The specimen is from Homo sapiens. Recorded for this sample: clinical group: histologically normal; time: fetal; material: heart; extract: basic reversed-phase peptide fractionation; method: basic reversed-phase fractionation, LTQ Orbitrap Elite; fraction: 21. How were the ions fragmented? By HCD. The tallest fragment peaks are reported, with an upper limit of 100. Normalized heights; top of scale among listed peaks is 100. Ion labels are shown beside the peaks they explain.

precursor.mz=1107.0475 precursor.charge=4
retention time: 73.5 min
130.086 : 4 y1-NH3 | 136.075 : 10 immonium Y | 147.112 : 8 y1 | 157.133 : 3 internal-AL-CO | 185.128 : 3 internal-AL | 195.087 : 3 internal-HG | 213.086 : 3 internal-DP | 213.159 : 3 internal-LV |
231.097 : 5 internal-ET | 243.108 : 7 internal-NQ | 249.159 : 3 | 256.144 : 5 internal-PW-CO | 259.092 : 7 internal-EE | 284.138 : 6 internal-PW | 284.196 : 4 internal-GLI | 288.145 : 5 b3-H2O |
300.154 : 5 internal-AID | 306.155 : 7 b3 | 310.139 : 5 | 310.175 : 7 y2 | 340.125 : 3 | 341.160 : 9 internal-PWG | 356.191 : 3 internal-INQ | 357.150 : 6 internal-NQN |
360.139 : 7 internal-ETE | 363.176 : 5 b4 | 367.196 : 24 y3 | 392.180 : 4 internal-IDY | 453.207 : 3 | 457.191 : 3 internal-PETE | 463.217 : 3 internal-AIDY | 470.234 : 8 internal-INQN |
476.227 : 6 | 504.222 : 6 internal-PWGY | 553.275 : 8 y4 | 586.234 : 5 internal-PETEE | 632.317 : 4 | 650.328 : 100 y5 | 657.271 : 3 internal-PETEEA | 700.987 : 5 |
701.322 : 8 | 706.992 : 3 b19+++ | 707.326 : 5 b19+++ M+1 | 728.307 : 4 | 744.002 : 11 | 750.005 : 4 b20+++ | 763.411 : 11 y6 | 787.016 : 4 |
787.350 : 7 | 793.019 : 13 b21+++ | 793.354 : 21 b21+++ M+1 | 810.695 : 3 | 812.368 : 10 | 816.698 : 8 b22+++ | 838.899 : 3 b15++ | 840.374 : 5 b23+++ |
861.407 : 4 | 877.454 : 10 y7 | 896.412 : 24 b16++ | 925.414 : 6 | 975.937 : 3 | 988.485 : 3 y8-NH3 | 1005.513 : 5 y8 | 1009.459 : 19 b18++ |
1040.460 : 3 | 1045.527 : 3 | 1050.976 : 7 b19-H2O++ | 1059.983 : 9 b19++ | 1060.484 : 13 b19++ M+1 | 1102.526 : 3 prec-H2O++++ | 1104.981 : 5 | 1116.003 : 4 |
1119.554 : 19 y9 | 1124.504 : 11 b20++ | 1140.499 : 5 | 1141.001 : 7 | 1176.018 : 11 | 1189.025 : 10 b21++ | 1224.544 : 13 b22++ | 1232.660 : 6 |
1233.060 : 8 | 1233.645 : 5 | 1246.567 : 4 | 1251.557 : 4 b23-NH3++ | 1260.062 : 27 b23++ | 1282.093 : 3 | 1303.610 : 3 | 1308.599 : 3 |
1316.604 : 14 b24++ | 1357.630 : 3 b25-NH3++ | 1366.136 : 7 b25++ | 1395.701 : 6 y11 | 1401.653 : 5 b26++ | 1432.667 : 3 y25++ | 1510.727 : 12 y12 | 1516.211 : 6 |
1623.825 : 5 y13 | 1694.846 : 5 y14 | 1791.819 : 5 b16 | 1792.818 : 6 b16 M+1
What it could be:
  APHGPGLIYRQPNC[Carbamidomethyl]DDPETEEAALVAIDYINQNLPWGYK	99%
PTMs: carbamidomethylation on C14 | Protein: Alpha-2-HS-glycoprotein (AHSG, P02765) | Stretches of unproven order: A1-H3, P5-C14, P17-E18, Y29-I30